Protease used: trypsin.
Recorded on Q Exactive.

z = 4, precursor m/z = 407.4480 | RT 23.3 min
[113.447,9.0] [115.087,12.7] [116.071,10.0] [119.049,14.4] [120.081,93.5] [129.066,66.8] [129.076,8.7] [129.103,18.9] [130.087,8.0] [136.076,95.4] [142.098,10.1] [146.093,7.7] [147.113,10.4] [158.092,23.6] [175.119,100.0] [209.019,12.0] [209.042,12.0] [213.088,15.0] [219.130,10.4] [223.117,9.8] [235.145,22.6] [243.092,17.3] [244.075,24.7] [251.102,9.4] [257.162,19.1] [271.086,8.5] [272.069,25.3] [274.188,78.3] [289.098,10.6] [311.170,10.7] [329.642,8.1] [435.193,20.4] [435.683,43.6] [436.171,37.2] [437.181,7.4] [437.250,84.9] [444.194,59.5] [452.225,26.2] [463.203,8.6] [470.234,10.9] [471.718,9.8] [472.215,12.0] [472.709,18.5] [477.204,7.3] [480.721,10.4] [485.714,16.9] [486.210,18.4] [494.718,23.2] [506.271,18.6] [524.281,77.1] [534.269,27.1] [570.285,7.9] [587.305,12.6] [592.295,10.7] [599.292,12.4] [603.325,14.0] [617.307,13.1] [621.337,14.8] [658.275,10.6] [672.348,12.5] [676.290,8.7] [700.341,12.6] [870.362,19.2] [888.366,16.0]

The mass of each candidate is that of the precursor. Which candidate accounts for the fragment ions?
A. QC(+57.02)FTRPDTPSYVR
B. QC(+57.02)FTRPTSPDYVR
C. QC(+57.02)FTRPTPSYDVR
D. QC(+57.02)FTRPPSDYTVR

Option A: QC(+57.02)FTRPDTPSYVR. Matching the b and y ions to the spectrum gives 9 for A, 6 for B, 4 for C and 4 for D.

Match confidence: secure
Fragment ions:
* 175.119 = y1 +R
* 274.188 = y2 +V
* 437.250 = y3 +Y
* 219.130 = y3++
* 524.281 = y4 +S
* 621.337 = y5 +P
* 311.170 = y5++
* 289.098 = b2 +QC(+57.02)
* 436.171 = b3 +F
* 158.092 = y1-NH3
* 257.162 = y2-NH3
* 506.271 = y4-H2O
* 603.325 = y5-H2O
* 587.305 = y10-H2O++
* 271.086 = b2-H2O
* 272.069 = b2-NH3
* 676.290 = b5-NH3
* 888.366 = b7-NH3
* 444.194 = b7-H2O++
* 494.718 = b8-H2O++
* 213.088 = internal PD
* 251.102 = internal SY
* 470.234 = internal TRPD
* 120.081 = imm. F
* 136.076 = imm. Y